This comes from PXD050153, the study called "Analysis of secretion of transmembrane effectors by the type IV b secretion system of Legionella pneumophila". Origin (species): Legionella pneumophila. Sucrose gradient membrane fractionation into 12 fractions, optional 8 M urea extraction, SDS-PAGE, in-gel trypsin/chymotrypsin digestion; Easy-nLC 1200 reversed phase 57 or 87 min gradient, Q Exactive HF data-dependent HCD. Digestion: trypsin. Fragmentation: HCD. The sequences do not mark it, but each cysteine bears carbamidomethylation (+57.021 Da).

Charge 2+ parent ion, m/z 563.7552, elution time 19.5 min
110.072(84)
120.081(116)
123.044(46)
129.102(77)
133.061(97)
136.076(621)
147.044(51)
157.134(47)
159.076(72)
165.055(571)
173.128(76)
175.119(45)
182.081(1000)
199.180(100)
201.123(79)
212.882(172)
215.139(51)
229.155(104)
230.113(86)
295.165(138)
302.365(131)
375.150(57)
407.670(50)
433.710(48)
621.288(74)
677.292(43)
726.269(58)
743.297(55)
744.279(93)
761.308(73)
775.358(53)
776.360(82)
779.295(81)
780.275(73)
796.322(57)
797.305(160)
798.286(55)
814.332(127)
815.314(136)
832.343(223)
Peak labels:
imm(Y) 136.076
b2 159.076
y1 182.081
y2 295.165
b4 375.150
b8-H2O 743.297
b8-NH3 744.279
b8 761.308
b9-H2O 814.332
b9-NH3 815.314
b9 832.343
ID: TGTDTNGNALY
Match probability: 99%
Chemical formula: C46H71N13O20
Error: +1.8 ppm
Bond coverage: 5 of 10
Observed mass: 1125.496 Da
Specificity: one end was not made by the enzyme
Residues the ladder does not order: T1-G2, T3-D4, T5-N8